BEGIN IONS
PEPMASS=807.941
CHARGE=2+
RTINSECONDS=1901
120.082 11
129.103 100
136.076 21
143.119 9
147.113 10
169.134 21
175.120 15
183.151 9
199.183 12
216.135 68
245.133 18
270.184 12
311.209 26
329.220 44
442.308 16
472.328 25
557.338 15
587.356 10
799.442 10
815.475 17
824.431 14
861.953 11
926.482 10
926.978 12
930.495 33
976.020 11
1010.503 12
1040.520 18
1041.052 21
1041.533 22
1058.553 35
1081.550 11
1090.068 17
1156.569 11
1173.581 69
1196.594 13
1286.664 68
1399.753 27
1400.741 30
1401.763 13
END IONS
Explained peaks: 175.120 (y1 +R), 472.328 (y4 +ALL), 587.356 (y5 +D), 815.475 (y7 +EV), 930.495 (y8 +D), 1058.553 (y9 +Q), 1173.581 (y10 +D), 1286.664 (y11 +L), 1399.753 (y12 +I), 216.135 (b2 +SK), 329.220 (b3 +I), 442.308 (b4 +L), 557.338 (b5 +D), 1041.533 (y9-NH3), 1156.569 (y10-NH3), 311.209 (b3-H2O), 1196.594 (b11-H2O)
Proposed sequence: SKILDQDEVDALLR - 99%
Modified residues: none
Formula: C69H119N19O25
Theoretical neutral mass: 1613.8625 Da
Matched intensity: 55%
Backbone bonds with an ion: 9 of 13
Residues whose order the peaks leave open: S1-K2, E8-V9, A11-L13

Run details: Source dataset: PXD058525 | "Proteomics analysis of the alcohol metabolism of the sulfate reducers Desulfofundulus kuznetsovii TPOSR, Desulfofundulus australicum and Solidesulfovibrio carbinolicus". Experimental condition: material: cells; genotype: wild type; treatment: electron donor: methanol; dose: 20 mM; medium: sulfate basal medium with cobalt and vitamin B12; time: mid-exponential phase. Digestion: trypsin. Which instrument and fragmentation? Orbitrap Exploris 480 and HCD.